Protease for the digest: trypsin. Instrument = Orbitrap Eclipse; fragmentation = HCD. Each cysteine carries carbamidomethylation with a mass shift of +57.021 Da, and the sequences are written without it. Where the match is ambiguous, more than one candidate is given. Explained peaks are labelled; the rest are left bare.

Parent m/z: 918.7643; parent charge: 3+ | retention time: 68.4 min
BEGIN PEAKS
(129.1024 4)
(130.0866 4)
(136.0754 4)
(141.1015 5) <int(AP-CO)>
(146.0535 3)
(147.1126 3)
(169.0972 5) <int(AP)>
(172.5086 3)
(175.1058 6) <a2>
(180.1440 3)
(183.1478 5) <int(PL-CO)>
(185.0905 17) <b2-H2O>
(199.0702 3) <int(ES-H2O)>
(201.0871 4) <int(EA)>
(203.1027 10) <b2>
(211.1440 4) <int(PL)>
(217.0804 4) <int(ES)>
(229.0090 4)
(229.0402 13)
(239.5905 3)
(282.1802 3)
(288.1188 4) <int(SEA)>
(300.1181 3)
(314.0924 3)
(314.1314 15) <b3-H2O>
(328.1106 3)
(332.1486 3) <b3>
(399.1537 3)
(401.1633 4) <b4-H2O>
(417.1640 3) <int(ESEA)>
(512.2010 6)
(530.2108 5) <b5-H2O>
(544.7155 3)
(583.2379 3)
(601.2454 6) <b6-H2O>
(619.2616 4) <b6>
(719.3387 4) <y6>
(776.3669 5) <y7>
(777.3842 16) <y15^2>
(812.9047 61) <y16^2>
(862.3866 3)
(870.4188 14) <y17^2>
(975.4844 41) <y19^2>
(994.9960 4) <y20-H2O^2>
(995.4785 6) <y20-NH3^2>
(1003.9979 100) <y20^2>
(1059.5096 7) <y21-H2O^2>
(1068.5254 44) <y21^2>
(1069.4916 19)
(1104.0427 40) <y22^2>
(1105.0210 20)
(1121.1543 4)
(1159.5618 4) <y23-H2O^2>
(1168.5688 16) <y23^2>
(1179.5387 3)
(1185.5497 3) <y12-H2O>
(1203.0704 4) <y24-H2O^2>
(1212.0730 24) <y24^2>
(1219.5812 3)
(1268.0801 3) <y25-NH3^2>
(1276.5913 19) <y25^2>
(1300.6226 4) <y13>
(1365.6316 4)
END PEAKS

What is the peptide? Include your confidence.
1. TTESEAEGPLDAPRPGPAMAGPLSSCR, almost certain, 99%

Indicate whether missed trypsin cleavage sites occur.
Count: 0.

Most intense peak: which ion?
The peak at m/z 1003.9979 is y20^2: the last 20 residues (GPLDAPRPGPAMAGPLSSCR), charge 2+.

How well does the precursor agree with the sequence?
The deviation from the calculated m/z of 918.7656 is -1.4 ppm.

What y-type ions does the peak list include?
y6, y7, y13, y15, y16, y17, y19, y20, y21, y22, y23, y24 and y25.